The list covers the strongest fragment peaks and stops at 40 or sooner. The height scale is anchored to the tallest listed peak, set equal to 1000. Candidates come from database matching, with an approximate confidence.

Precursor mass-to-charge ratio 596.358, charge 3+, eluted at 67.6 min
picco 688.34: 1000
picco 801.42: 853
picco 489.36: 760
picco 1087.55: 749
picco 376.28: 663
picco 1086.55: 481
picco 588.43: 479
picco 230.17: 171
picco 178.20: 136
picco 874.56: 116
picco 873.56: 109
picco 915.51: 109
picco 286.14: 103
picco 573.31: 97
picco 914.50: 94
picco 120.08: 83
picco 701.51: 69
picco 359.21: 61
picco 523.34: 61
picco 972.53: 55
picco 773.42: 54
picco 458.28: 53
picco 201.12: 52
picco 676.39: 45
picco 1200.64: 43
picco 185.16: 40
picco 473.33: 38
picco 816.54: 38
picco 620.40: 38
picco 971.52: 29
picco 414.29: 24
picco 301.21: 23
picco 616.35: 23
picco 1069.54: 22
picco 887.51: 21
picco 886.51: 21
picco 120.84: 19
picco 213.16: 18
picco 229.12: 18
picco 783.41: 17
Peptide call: [TMT6plex]-EVDDLIGDIVLK[TMT6plex] (confidence 0.99)
Chemical formula: C75[13C]8H141N15[15N]2O25 | Theoretical neutral mass: 1786.0494 Da | Taxon: Mus musculus
Ion assignments:
m/z 185.16: int(IV-CO)
m/z 201.12: int(DL-CO)
m/z 213.16: int(IV)
m/z 229.12: int(DL)
m/z 230.17: whole tag
m/z 286.14: int(IGD)
m/z 359.21: b(1)
m/z 376.28: y(1)
m/z 458.28: b(2)
m/z 489.36: y(2)
m/z 573.31: b(3)
m/z 588.43: y(3)
m/z 688.34: b(4)
m/z 701.51: y(4)
m/z 773.42: a(5)
m/z 783.41: b(5)-H2O
m/z 801.42: b(5)
m/z 816.54: y(5)
m/z 873.56: y(6)
m/z 874.56: y(6) 13C
m/z 886.51: a(6)
m/z 887.51: a(6) 13C
m/z 914.50: b(6)
m/z 915.51: b(6) 13C
m/z 971.52: b(7)
m/z 1086.55: b(8)

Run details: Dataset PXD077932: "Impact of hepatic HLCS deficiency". Source species: Mus musculus. Experimental condition: run type: fraction series; material: liver; genotype: Hlcs floxed; time: 24 h fasted; tmt mix: eGFP-injected control and iCre-injected Hlcs liver knockout; fraction: 2. The enzyme used for digestion was trypsin. Instrument used: Orbitrap Fusion Lumos. Fragmentation used: HCD.